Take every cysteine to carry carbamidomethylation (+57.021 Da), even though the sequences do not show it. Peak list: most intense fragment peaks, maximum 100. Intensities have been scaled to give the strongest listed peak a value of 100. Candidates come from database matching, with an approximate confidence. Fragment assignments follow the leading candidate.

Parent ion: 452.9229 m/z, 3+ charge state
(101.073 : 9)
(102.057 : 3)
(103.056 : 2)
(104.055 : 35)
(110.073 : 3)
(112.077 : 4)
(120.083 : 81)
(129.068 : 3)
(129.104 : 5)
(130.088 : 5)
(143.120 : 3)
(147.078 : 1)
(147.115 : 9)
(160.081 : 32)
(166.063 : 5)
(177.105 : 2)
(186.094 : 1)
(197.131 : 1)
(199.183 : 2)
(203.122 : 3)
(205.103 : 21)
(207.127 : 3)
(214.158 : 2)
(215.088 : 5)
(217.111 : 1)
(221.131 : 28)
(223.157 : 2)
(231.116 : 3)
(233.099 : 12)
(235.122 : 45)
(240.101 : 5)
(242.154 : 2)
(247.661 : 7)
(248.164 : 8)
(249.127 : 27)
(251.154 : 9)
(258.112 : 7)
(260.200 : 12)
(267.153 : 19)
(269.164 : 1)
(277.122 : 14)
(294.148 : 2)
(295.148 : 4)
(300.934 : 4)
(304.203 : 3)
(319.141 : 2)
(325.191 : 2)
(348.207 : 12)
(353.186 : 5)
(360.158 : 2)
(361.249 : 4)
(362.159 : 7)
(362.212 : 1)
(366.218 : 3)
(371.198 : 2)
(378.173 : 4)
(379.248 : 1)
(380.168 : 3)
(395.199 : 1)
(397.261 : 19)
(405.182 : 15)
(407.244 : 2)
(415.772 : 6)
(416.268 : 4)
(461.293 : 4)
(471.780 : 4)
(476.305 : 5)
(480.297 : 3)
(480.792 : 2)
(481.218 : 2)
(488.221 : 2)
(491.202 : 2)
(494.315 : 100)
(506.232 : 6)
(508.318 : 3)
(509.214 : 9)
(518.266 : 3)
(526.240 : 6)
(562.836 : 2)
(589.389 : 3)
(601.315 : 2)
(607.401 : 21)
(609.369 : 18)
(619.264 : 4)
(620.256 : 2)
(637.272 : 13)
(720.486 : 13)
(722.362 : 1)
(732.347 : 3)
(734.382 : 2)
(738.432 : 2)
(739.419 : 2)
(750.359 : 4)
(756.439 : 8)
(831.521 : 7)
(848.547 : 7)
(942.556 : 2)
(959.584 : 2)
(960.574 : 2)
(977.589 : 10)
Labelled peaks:
147.115: y1 +K
260.200: y2 +L
397.261: y3 +H
494.315: y4 +P
247.661: y4 2+
607.401: y5 +L
304.203: y5 2+
720.486: y6 +I
848.547: y7 +Q
977.589: y8 +E
562.836: y9 2+ +F
233.099: b2 +MT
380.168: b3 +F
509.214: b4 +E
637.272: b5 +Q
750.359: b6 +I
129.104: y1-H2O
130.088: y1-NH3
379.248: y3-H2O
476.305: y4-H2O
831.521: y7-NH3
416.268: y7-NH3 2+
959.584: y8-H2O
480.297: y8-H2O 2+
215.088: b2-H2O
362.159: b3-H2O
491.202: b4-H2O
619.264: b5-H2O
732.347: b6-H2O
205.103: a2
481.218: a4
722.362: a6
207.127: internal PH-CO
214.158: internal QI-CO
221.131: internal TF-CO
223.157: internal HL-CO
231.116: internal TF-H2O
235.122: internal PH
240.101: internal EQ-H2O
242.154: internal QI
249.127: internal TF
251.154: internal HL
258.112: internal EQ
277.122: internal FE
348.207: internal LPH
353.186: internal EQI-H2O
360.158: internal TFE-H2O
371.198: internal EQI
378.173: internal TFE
405.182: internal FEQ
461.293: internal ILPH
506.232: internal TFEQ
518.266: internal FEQI
101.073: Q immonium
102.057: E immonium
104.055: M immonium
110.073: H immonium
120.083: F immonium
Best candidate: MTFEQILPHLK (confidence 0.99)
Mods: none
Chemical formula: C63H101N15O16S
Precursor error: +14.5 ppm
Intensity explained: 78%
Protein: DUF2829 domain-containing protein (CKN69_03220, A0A2R7ZQX8)
Position in protein: 1-11
Order not shown by the fragments: M1-T2
Apparently also in the isolation window: FFTFLTK, 2+, precursor 452.26. Ions: y2 248.164, b2 295.148, y3 361.249, y4 508.318, y5 609.369, y6 756.439

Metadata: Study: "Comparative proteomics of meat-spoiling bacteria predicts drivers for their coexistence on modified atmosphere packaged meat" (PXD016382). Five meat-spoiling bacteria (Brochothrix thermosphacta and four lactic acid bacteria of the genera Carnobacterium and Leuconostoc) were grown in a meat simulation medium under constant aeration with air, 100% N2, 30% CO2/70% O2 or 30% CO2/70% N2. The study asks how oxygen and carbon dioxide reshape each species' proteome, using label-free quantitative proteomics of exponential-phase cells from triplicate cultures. Digestion: trypsin. These are HCD spectra acquired on Q Exactive HF-X.